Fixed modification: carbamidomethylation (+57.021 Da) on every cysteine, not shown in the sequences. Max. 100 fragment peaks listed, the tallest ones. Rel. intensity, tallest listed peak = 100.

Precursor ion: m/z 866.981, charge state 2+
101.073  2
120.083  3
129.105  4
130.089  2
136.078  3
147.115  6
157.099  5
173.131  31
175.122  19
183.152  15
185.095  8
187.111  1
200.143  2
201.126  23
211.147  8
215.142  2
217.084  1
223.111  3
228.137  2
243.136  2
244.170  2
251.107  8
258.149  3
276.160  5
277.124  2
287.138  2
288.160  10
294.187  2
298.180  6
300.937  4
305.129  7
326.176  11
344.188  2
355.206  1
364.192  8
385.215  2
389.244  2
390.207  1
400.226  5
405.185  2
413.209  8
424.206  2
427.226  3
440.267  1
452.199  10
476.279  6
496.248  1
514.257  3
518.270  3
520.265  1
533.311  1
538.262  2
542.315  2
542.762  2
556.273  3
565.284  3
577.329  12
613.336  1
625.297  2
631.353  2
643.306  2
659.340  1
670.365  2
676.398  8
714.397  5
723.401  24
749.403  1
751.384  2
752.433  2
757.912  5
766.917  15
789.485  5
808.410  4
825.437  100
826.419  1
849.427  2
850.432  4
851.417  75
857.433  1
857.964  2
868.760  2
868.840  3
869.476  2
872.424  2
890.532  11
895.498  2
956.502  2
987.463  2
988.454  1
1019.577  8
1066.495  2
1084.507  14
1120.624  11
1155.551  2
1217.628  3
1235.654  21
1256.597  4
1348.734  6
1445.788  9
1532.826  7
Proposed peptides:
1. TVSPIDTETLVTSIEK, 99%
PTMs: none
Chemical formula: C75H129N17O29
Calculated monoisotopic mass: 1731.9142 Da
Intensity explained: 41%
Bond coverage: 14 of 15
Protein match: Alpha-ketoacid dehydrogenase subunit beta (pdhB, A0A1D2LSI4)
Protein positions: 238-253
Measured neutral mass: 1731.947 Da
Order not fixed by the main ion series: T1-V2
Ion assignments:
mz,ion
129.105,y1-18
130.089,y1-17
147.115,y1
173.131,a2
201.126,b2
258.149,y2-18
276.160,y2
288.160,b3
298.180,internal SPI
326.176,internal PID
344.188,internal ETL
385.215,b4
389.244,y3
413.209,internal SPID
427.226,internal PIDT
476.279,y4
556.273,internal PIDTE
577.329,y5
676.398,y6
714.397,y13-18^2
723.401,y13^2
757.912,y14-18^2
766.917,y14^2
789.485,y7
857.964,parent-18^2
890.532,y8
1019.577,y9
1120.624,y10
1235.654,y11
1348.734,y12
1445.788,y13
1532.826,y14

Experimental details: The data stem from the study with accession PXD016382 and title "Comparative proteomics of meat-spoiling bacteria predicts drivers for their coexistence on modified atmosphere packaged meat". Recorded for this sample: material: bacterial cells; medium: meat simulation medium; time: exponential growth phase. Proteolysis was carried out with trypsin. Fragmentation was carried out by HCD, with Q Exactive HF-X as the instrument.